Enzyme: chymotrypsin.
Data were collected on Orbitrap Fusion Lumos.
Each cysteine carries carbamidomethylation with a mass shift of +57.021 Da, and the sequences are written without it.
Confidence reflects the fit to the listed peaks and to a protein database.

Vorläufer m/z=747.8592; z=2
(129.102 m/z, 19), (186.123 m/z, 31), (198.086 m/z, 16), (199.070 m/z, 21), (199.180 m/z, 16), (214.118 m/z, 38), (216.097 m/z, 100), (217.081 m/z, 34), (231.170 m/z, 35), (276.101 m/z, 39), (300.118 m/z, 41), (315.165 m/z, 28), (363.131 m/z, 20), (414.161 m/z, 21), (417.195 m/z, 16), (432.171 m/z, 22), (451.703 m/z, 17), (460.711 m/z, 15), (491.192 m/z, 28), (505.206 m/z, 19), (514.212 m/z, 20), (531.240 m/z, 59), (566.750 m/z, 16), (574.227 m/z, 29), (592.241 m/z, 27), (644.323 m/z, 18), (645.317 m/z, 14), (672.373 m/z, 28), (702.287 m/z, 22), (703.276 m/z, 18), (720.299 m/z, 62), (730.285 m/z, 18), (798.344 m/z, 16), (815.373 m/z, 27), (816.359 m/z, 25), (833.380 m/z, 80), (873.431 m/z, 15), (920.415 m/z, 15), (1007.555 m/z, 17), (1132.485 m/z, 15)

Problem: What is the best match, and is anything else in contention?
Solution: SQM[+15.9949]QTQISETNVI (prob. 99%)

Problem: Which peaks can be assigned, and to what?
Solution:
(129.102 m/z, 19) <?>, (186.123 m/z, 31) <internal NV-CO>, (198.086 m/z, 16) <b2-H2O+>, (199.070 m/z, 21) <b2-NH3+>, (199.180 m/z, 16) <?>, (214.118 m/z, 38) <internal NV>, (216.097 m/z, 100) <b2+>, (217.081 m/z, 34) <internal SE>, (231.170 m/z, 35) <y2+>, (276.101 m/z, 39) <internal QM[+15.9949]>, (300.118 m/z, 41) <?>, (315.165 m/z, 28) <internal TNV>, (363.131 m/z, 20) <b3+>, (414.161 m/z, 21) <?>, (417.195 m/z, 16) <?>, (432.171 m/z, 22) <internal SETN>, (451.703 m/z, 17) <?>, (460.711 m/z, 15) <?>, (491.192 m/z, 28) <b4+>, (505.206 m/z, 19) <internal QM[+15.9949]QT>, (514.212 m/z, 20) <?>, (531.240 m/z, 59) <?>, (566.750 m/z, 16) <?>, (574.227 m/z, 29) <b5-H2O+>, (592.241 m/z, 27) <b5+>, (644.323 m/z, 18) <y6-H2O+>, (645.317 m/z, 14) <y6-NH3+>, (672.373 m/z, 28) <?>, (702.287 m/z, 22) <b6-H2O+>, (703.276 m/z, 18) <b6-NH3+>, (720.299 m/z, 62) <b6+>, (730.285 m/z, 18) <?>, (798.344 m/z, 16) <?>, (815.373 m/z, 27) <b7-H2O+>, (816.359 m/z, 25) <b7-NH3+>, (833.380 m/z, 80) <b7+>, (873.431 m/z, 15) <?>, (920.415 m/z, 15) <b8+>, (1007.555 m/z, 17) <?>, (1132.485 m/z, 15) <b10-H2O+>

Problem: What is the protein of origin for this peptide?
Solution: Keratin, type II cytoskeletal 1 (KRT1, P04264), residues 324 to 336.

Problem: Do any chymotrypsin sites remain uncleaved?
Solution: Missed cleavages: none.